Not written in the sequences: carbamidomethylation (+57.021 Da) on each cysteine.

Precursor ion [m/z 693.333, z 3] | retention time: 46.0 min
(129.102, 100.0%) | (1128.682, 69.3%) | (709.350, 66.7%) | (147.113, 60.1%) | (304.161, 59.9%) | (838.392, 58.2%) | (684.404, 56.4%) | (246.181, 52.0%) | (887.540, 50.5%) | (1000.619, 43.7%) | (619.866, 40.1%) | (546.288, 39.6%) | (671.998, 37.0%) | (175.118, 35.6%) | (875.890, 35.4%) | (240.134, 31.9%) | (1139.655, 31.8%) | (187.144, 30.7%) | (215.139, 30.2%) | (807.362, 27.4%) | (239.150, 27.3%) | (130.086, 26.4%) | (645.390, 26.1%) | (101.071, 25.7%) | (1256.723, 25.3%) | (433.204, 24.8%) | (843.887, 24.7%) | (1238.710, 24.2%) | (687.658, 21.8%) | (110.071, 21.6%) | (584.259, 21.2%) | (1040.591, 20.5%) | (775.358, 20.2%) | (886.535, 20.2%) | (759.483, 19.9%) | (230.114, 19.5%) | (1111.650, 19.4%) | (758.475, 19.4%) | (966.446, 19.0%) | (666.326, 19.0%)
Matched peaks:
- 175.118: y1+
- 304.161: y2+
- 433.204: y3+
- 546.288: y4+
- 709.350: y5+
- 838.392: y6+
- 966.446: y7+
- 807.362: y12++
- 875.890: y13++
- 584.259: y13+++
- 215.139: b2+
- 775.358: y12-CH4SO++
- 843.887: y13-CH4SO++
- 187.144: a2+
- 671.998: prec-CH4SO+++
- 687.658: prec-NH3+++
- 101.071: imm Q
- 110.071: imm H
Best hit: ITLHM[Oxidation]KEDQQEYLEER - 0.99
PTMs: oxidation on M5; Formula: C88H140N24O32S; Monoisotopic mass: 2076.9786 Da; Matched intensity: 43%; Order not fixed by the main ion series: I1-T2, M5-Q9

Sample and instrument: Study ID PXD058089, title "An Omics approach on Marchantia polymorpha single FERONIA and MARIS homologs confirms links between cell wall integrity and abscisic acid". Sample origin: Marchantia polymorpha. Experimental condition: run type: fraction series; material: thallus with rhizoids; pooled conditions: Tak-1, Tak-2, Mpfer-1, Mpmri-1; extract: strong cation exchange fractionation; fraction: SCX fraction 8. The digestion used trypsin. Fragmentation was carried out by HCD, with Q Exactive Plus as the instrument.